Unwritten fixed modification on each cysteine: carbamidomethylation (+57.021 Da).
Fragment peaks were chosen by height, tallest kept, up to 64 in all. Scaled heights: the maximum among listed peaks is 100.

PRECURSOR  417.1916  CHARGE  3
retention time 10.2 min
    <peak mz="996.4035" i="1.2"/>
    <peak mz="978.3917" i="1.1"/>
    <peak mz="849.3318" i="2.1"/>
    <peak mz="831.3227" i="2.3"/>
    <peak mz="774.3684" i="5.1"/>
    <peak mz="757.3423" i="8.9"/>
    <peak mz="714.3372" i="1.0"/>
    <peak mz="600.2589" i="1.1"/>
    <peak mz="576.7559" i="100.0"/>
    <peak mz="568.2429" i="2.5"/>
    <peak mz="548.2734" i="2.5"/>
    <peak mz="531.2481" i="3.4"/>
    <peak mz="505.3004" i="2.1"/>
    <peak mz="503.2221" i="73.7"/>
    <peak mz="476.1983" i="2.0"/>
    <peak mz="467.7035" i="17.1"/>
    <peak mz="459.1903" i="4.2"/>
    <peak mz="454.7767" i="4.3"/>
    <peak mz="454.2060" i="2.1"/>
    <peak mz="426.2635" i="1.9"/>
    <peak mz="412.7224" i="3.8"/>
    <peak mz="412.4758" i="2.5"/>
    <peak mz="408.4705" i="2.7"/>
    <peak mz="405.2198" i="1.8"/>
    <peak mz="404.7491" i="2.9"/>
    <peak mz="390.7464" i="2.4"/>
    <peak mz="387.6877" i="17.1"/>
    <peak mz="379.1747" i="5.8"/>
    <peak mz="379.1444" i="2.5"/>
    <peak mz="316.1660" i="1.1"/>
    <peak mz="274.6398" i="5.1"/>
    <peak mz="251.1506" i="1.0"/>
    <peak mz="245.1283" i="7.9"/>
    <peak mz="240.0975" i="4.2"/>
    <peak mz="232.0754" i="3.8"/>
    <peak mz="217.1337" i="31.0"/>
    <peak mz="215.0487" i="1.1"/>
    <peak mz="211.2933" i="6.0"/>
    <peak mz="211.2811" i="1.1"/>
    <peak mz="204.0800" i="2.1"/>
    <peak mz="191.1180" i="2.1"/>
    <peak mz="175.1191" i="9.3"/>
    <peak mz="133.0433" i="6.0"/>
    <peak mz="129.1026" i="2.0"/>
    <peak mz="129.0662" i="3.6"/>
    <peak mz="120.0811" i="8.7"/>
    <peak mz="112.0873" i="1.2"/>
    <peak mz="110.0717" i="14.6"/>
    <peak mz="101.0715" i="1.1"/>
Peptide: PFACPECGRR
Reliability: confident
Theoretical neutral mass: 1248.5492 Da
Share of listed intensity explained: 82%
Bonds covered: 6 of 9
Measured neutral mass: 1248.553 Da
Assigned peaks: 175.1191 -> y1 +R; 548.2734 -> y4 +CGR; 274.6398 -> y4^2; 774.3684 -> y6 +PE; 387.6877 -> y6^2; 467.7035 -> y7^2 +C; 503.2221 -> y8^2 +A; 576.7559 -> y9^2 +F; 245.1283 -> b2 +PF; 316.1660 -> b3 +A; 476.1983 -> b4 +C; 531.2481 -> y4-NH3; 757.3423 -> y6-NH3; 379.1747 -> y6-NH3^2; 459.1903 -> y7-NH3^2; 568.2429 -> y9-NH3^2; 217.1337 -> a2; 204.0800 -> int. AC-CO; 232.0754 -> int. AC; 379.1444 -> int. FAC; 600.2589 -> int. PECGR; 112.0873 -> immonium R-NH3; 120.0811 -> immonium F; 133.0433 -> immonium C(cam)

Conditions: Taxon: Homo sapiens. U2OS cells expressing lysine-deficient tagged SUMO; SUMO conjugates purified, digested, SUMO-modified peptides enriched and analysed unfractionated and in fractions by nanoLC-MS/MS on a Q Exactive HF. Experimental condition: strain: U2OS; material: cells; method: Q Exactive HF; fraction: F5. The protease here was trypsin. Fragmentation = HCD.